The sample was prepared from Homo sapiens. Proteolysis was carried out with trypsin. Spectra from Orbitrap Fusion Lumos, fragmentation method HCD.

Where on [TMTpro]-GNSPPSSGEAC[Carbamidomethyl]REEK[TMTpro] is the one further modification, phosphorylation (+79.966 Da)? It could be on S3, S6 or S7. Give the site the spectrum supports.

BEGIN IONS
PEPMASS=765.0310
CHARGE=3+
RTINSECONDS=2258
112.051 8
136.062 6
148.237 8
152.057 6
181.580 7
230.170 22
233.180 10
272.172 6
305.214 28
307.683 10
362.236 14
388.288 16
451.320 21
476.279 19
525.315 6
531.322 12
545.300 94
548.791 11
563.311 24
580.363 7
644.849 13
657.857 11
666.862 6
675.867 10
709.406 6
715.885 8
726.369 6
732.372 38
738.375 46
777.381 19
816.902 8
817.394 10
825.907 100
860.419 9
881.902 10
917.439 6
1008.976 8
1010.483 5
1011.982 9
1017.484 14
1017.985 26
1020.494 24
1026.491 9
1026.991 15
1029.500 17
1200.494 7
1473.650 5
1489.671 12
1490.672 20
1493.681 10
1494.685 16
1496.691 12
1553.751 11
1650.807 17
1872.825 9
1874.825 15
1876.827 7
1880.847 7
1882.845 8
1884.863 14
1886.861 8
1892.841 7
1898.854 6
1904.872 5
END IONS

Supporting ion data: y(11) 2+ at 777.381, y(12) 2+ at 825.907 and y(12) at 1650.807. Fit: S3, not S6. A fit to y(11) 2+ at 777.381, y(12) 2+ at 825.907 and y(12) at 1650.807 is obtained with S3 and not with S7. The site of modification is S3; the peptide is [TMTpro]-GNS[Phospho]PPSSGEAC[Carbamidomethyl]REEK[TMTpro].

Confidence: 95%
Peak assignments:
- 305.21: cleaved tag
- 362.24: b(1)
- 451.32: y(1)
- 476.28: b(2)
- 545.30: b(3)-H3PO4
- 548.79: y(6) 2+
- 580.36: y(2)
- 709.41: y(3)
- 732.37: prec-H3PO4 3+
- 777.38: y(11) 2+
- 816.90: y(12)-H2O 2+
- 817.39: y(12)-NH3 2+
- 825.91: y(12) 2+
- 860.42: y(13)-H3PO4 2+
- 917.44: y(14)-H3PO4 2+
- 1553.75: y(11)
- 1650.81: y(12)